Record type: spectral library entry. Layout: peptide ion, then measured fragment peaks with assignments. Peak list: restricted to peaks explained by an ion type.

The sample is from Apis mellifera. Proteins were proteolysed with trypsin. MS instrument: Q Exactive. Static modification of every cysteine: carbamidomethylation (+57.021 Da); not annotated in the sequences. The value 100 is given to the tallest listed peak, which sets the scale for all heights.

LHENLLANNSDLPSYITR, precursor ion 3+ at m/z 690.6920
#1 110.072/6 immonium H
#2 136.076/5 immonium Y
#3 175.119/16 y1+
#4 201.123/8 int(DL-CO)
#5 202.083/2 int(NS)
#6 229.094/2 int(NN)
#7 229.118/2 int(DL)
#8 244.093/3 int(EN)
#9 251.149/8 b2+
#10 276.165/3 y2+
#11 304.165/8 b5++
#12 348.156/4 int(PSY)
#13 368.702/7 y6++
#14 380.194/4 b3+
#15 389.252/4 y3+
#16 494.232/7 b4+
#17 552.313/4 y4+
#18 579.322/4 a5+
#19 590.293/5 b5-NH3+
#20 607.319/24 b5+
#21 639.347/20 y5+
#22 718.383/4 y6-H2O+
#23 720.400/16 b6+
#24 736.398/100 y6+
#25 791.445/8 b7+
#26 849.485/14 y7+
#27 905.475/9 b8+
#28 964.509/23 y8+
#29 1051.531/8 y9+
#30 1204.550/5 b11-NH3+
#31 1221.580/5 b11+
ID confidence: 99%

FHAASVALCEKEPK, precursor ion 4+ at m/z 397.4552
#1 110.072/100 immonium H
#2 120.081/93 immonium F
#3 129.103/98 y1-H2O+
#4 130.086/34 y1-NH3+
#5 147.112/32 y1+
#6 187.107/12 y3++
#7 226.156/13 y2-H2O+
#8 244.165/76 y2+
#9 258.145/15 int(EK)
#10 285.134/80 b2+
#11 290.078/9 int(CE)
#12 355.196/20 y3-H2O+
#13 356.171/41 b3+
#14 395.690/14 y6++
#15 496.232/18 b5-H2O+
#16 528.274/26 y9-H2O++
#17 790.366/37 y6+
ID confidence: 99%

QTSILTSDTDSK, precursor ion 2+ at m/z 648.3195
#1 129.103/98 y1-H2O+
#2 130.086/33 y1-NH3+
#3 147.113/56 y1+
#4 212.103/14 b2-H2O+
#5 213.087/14 b2-NH3+
#6 230.114/15 b2+
#7 234.146/56 y2+
#8 299.136/16 b3-H2O+
#9 300.118/11 b3-NH3+
#10 412.223/9 b4-H2O+
#11 450.219/18 y4+
#12 639.310/12 precursor-H2O++
#13 652.277/47 y6+
#14 753.327/100 y7+
#15 866.410/92 y8+
ID confidence: 99%